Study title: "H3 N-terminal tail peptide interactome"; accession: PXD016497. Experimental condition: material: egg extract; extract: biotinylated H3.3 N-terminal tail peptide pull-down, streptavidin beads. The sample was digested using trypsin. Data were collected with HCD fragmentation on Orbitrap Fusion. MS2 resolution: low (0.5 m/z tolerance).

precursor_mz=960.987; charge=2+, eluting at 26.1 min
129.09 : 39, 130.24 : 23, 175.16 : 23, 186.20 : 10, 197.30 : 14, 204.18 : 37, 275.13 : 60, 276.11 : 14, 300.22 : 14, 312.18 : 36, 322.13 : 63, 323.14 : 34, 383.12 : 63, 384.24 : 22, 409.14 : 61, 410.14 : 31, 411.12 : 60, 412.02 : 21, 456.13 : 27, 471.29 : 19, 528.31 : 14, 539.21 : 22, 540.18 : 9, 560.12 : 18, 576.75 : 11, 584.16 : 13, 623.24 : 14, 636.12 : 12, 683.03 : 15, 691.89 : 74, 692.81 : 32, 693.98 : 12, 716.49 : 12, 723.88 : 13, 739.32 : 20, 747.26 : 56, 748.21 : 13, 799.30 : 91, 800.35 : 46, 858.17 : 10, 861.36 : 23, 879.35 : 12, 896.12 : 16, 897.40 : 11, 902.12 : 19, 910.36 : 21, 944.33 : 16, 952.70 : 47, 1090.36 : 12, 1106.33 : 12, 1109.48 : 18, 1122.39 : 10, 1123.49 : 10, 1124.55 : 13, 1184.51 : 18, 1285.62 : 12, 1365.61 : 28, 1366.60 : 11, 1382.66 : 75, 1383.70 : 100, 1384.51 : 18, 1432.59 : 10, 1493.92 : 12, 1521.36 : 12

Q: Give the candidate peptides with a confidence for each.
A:
  (pyro)-QEAVQPTEKQPSSGPVAGK (confidence 0.99)

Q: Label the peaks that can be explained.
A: 799.30 -> y9, 1382.66 -> y14, 691.89 -> y14++, 383.12 -> a4, 411.12 -> b4, 275.13 -> y3, 800.35 -> y9 isotope, 129.09 -> y1-H2O, 204.18 -> y2, 312.18 -> b3, 1365.61 -> a13 or y14-NH3, 539.21 -> b5, 412.02 -> b4 isotope, 471.29 -> y5, 1184.51 -> y12, 528.31 -> y6, 636.12 -> b6, 1285.62 -> y13, 1122.39 -> b10, 1432.59 -> b14-H2O, 540.18 -> b5 isotope

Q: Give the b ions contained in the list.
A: b3, b4, b5, b6 and b10.

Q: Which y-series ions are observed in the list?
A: y2, y3, y5, y6, y9, y12, y13 and y14.

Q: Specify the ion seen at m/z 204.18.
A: mz=204.18; ion=y2; description=the last 2 residues (GK), charge 1+

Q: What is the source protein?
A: Poly [ADP-ribose] polymerase 1 (parp1, P31669), residues 470 to 488; it is shared, with other genes numbering 1.